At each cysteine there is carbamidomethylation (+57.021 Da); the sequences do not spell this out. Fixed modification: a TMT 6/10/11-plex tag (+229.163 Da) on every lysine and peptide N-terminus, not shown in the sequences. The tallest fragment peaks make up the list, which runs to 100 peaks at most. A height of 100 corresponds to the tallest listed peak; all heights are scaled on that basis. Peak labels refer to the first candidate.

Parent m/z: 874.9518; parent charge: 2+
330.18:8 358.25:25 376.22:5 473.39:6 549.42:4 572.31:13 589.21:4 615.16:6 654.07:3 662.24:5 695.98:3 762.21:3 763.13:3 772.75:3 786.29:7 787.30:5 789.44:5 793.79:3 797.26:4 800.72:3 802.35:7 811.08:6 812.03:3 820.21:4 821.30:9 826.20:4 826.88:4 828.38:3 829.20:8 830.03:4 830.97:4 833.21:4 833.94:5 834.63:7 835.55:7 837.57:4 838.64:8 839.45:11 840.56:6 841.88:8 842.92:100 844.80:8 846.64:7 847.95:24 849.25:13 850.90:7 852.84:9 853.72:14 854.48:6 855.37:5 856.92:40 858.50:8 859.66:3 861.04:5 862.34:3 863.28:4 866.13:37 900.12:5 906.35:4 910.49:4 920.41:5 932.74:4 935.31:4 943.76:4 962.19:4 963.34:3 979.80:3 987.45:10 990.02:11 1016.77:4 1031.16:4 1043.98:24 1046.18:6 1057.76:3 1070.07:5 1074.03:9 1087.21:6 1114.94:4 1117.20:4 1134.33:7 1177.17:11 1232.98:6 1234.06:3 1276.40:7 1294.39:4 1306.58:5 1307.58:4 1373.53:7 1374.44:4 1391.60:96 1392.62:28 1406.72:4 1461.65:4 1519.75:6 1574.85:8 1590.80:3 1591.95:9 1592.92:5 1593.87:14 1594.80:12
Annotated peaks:
473.39,y4
572.31,y5
987.45,y9
1391.60,y12
358.25,b1
615.16,b3
762.21,b4
849.25,b5
920.41,b6
1461.65,b11
1574.85,b12
1373.53,y12-H2O
330.18,a1
821.30,a5
866.13,prec-H2O^2+
1374.44,y12-H2O isotope
1392.62,y12 isotope
Peptide call: QPCFSAQEVGQLR - confident
Molecular formula: C72[13C]4H122N21[15N]O23S | Calculated monoisotopic mass: 1747.8878 Da | Cleavages seen: 9 of 12 | Protein match: Jerky protein homolog (JRK, O75564) | Location: 504-516 | Taxon: Homo sapiens | Measured neutral mass: 1747.889 Da | Stretches of unproven order: P2-C3, Q7-E8, G10-Q11

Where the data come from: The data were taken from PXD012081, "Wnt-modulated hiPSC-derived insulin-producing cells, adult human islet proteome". The sample originates from Homo sapiens. Sample conditions: run type: fraction series; material: hiPSC-derived pancreatic endocrine cells and adult pancreatic islets (mixed in TMT pool); extract: basic pH reversed-phase peptide fraction. For digestion, trypsin was used. Fragmentation by CID; spectra measured on Orbitrap Fusion. Low-resolution MS/MS; allow 0.5 m/z on fragment masses.